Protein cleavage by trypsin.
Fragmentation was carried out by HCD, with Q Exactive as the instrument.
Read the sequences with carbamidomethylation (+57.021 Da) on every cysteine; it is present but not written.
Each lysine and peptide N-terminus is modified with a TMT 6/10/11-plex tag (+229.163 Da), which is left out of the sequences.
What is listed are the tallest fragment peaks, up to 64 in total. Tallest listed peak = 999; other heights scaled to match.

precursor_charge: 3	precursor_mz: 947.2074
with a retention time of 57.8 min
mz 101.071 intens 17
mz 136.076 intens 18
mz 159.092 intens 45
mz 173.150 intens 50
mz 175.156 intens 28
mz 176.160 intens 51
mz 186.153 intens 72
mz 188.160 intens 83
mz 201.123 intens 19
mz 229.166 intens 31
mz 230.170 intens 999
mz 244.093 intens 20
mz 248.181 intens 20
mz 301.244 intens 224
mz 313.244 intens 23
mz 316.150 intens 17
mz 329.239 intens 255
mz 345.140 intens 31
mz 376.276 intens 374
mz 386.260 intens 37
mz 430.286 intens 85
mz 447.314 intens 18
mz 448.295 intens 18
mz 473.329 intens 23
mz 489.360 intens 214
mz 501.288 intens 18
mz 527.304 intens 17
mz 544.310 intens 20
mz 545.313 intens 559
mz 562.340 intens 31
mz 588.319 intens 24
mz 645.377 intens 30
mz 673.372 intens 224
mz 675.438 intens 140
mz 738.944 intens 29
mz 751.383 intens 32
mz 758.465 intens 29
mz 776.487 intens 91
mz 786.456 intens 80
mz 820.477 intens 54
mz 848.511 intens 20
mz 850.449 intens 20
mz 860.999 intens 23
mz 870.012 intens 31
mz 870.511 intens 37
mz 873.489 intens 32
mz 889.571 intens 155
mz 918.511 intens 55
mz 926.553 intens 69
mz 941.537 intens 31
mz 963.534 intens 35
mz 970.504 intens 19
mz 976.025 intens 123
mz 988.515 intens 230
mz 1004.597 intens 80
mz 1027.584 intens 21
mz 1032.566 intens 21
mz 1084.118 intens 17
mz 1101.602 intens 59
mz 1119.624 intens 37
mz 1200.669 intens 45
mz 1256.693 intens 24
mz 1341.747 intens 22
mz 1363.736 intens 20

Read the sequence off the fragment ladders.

A precursor at m/z 947.2074 with charge 3+ means a neutral mass of 2838.600 Da.

Reading the y ions from the C-terminus, with water plus a proton (19.018) as the start:
y1 376.276: +357.258 = K(+229.16)
y2 489.360: +113.084 = L/I
y3 675.438: +186.078 = W
y4 776.487: +101.049 = T
y5 889.571: +113.084 = L/I
y6 1004.597: +115.026 = D
y7 1119.624: +115.027 = D
Intact peptide (MH+) less the final y ion: 1719.98 = a stretch that the mass alone does not identify

b ladder, read from the N-terminal end, beginning with a proton (1.007):
b1 329.239: +328.232 = V with the terminal +229.16
b2 430.286: +101.047 = T
b3 545.313: +115.027 = D
b4 673.372: +128.059 = Q
b5 786.456: +113.084 = L/I
b6 873.489: +87.033 = S
b7 988.515: +115.026 = D
b8 1101.602: +113.087 = L/I
b9 1200.669: +99.067 = V
b10 1363.736: +163.067 = Y

Across the two ladders, b 1363.736 to the complement of y 1119.624: 357.25 = K(+229.16)

The peptide VTDQISDIVYKDDLTWLK is the match, with a theoretical mass of 2838.599 Da. Caveat: nothing in these steps tells L from I.

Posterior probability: 0.99
Peak identities: {"101.071": "imm Q", "136.076": "imm Y", "159.092": "imm W", "201.123": "internal-IS", "230.170": "intact tag", "244.093": "internal-DQ", "301.244": "a1", "316.150": "internal-ISD", "329.239": "b1", "345.140": "internal-TDQ", "376.276": "y1", "430.286": "b2", "489.360": "y2", "527.304": "b3-H2O", "545.313": "b3", "588.319": "internal-KDD", "645.377": "a4", "673.372": "b4", "675.438": "y3", "738.944": "y8(2+)", "751.383": "internal-YKDD", "758.465": "a5", "776.487": "y4", "786.456": "b5", "820.477": "y9(2+)", "860.999": "b11(2+)", "870.012": "y10(2+)", "870.511": "y10(2+)+i", "873.489": "b6", "889.571": "y5", "918.511": "b12(2+)", "926.553": "y11(2+)", "941.537": "precursor-NH3(3+)", "970.504": "b7-H2O", "976.025": "b13(2+)", "988.515": "b7", "1004.597": "y6", "1027.584": "y13(2+)", "1032.566": "b14(2+)", "1084.118": "y14(2+)", "1101.602": "b8", "1119.624": "y7", "1200.669": "b9", "1363.736": "b10"}